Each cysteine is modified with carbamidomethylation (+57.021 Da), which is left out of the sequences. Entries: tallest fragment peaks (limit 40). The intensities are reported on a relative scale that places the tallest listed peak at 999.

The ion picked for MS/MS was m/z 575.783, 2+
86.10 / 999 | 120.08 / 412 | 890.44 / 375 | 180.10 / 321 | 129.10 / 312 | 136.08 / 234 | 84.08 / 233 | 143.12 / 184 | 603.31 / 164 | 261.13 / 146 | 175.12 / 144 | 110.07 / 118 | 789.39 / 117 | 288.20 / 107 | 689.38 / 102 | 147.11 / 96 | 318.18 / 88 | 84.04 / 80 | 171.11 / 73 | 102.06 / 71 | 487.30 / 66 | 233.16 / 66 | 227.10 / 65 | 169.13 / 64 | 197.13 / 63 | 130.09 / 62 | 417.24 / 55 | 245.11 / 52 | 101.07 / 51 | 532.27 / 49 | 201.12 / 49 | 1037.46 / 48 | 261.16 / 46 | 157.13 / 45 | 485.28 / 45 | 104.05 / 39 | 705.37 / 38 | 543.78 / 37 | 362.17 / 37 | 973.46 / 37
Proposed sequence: IM[+15.9949]TWADEIR
Probability correct: 99%
Chemical formula: C50H79N13O16S | Calculated monoisotopic mass: 1149.5488 Da | Matched intensity: 47% | Bond coverage: 8 of 8 | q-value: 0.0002 | Protein match: Pyruvate, phosphate dikinase (ppdK, B0MAG9) | Location: 524-532 | Order not fixed by the main ion series: none
Ion assignments: 86.10 -> L/I immonium, 890.44 -> y(7), 603.31 -> y(5), 261.13 -> b(2), 175.12 -> y(1), 789.39 -> y(6), 288.20 -> y(2), 84.04 -> E-H2O immonium, 102.06 -> E immonium, 197.13 -> b(2)-CH4SO, 417.24 -> y(3), 532.27 -> y(4), 1037.46 -> y(8), 104.05 -> M immonium, 543.78 -> parent-CH4SO^2+, 362.17 -> b(3)

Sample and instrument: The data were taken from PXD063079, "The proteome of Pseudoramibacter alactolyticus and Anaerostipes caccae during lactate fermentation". The study's record names Anaerostipes caccae and Pseudoramibacter alactolyticus. Conditions of this sample: material: cells; time: mid-exponential phase. Proteins were digested with trypsin. The spectra come from Q Exactive, and fragmentation was by HCD.